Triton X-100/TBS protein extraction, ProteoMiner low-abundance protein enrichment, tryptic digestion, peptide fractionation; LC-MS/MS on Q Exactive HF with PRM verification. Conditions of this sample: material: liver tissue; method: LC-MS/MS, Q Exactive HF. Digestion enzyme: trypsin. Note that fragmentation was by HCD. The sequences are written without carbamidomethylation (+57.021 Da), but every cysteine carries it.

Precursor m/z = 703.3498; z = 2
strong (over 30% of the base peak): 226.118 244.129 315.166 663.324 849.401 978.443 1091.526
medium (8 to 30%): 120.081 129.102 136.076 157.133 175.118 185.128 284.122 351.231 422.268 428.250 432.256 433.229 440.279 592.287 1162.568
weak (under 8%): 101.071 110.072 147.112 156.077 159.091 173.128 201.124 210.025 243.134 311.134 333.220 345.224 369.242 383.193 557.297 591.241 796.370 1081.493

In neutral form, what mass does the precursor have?
The neutral mass is 1404.685 Da, from (m/z − 1.00728) × 2.

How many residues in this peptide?
Residues: 12.

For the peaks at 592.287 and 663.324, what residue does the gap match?
The gap amounts to 71.037; the matching residue is alanine (A) at residue mass 71.037.

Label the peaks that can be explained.
315.17: b3
849.40: y7
978.44: y8
244.13: b2
226.12: b2-H2O
663.32: y6
1091.53: y9
592.29: y5
175.12: y1
428.25: b4
1162.57: y10
432.26: y4
185.13: int LA
157.13: int LA-CO
557.30: b5
159.09: W immonium
345.22: y3
243.13: int LE

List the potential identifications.
(carb)-SLALEWACSGIR
Probability correct: 99%

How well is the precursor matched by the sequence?
Theory gives m/z 703.3483; the error is then +2.2 ppm.